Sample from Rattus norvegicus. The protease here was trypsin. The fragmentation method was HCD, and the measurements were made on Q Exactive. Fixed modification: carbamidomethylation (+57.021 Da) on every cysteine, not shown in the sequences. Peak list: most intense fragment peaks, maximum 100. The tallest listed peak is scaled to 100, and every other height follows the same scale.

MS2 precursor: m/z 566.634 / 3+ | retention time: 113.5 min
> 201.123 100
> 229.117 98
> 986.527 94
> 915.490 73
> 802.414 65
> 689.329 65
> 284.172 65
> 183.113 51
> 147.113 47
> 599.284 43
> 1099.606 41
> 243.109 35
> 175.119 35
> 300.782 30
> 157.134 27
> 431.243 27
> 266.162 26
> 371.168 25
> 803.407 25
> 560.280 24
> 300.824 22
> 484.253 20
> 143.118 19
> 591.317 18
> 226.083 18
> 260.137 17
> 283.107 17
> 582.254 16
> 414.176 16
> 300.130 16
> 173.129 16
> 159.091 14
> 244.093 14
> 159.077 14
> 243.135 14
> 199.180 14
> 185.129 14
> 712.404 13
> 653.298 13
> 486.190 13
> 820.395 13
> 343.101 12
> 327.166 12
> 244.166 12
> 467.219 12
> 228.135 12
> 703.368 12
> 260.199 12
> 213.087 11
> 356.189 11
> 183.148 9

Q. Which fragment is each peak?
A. y1+ +K at 147.113; y2+ +H at 284.172; y3+ +F at 431.243; y4+ +E at 560.280; y5+ +E at 689.329; y6+ +I at 802.414; y7+ +L at 915.490; y8+ +A at 986.527; y9+ +L at 1099.606; b2+ +LD at 229.117; b6+ at 599.284; y2-H2O+ at 266.162; b6-NH3+ at 582.254; a2+ at 201.123; internal LA-CO at 157.134; internal LA at 185.129; internal NQ at 243.109; internal IE at 243.135; internal DAG at 244.093; internal GNQ at 300.130; internal AGNQ at 371.168; internal EFH at 414.176

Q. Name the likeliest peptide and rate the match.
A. LDAGNQLALIEEFHK
Match probability: 99%
Also possible: none close

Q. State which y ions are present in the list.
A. y1, y2, y3, y4, y5, y6, y7, y8 and y9.